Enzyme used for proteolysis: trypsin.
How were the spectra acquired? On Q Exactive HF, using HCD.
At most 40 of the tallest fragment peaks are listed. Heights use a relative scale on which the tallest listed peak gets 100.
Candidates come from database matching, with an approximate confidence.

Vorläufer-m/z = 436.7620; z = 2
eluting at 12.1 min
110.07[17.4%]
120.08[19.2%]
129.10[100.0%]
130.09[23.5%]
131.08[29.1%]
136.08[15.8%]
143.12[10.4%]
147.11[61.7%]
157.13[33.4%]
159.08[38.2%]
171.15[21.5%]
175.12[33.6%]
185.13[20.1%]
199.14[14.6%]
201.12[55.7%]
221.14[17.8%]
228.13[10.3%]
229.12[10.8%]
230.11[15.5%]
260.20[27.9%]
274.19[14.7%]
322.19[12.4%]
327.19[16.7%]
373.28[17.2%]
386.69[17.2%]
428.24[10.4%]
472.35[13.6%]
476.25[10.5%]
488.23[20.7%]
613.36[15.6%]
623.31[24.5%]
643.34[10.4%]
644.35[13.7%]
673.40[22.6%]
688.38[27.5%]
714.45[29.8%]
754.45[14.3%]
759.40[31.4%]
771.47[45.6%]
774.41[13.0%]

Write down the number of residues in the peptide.
It has 8 residues.

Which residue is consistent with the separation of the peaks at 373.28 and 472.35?
The two peaks differ by 99.07; this matches valine (V), residue mass 99.07.

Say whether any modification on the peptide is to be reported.
No, none.

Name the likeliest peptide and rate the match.
1) TGNQVLLK | 99%

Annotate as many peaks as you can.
[(129.10, "y1-H2O+"), (147.11, "y1+"), (771.47, "y7+"), (159.08, "b2+"), (714.45, "y6+"), (131.08, "a2+"), (260.20, "y2+"), (130.09, "y1-NH3+"), (373.28, "y3+"), (754.45, "y7-NH3+"), (472.35, "y4+")]

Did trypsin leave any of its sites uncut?
No.

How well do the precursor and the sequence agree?
Theory gives m/z 436.7636; the error is then -3.7 ppm.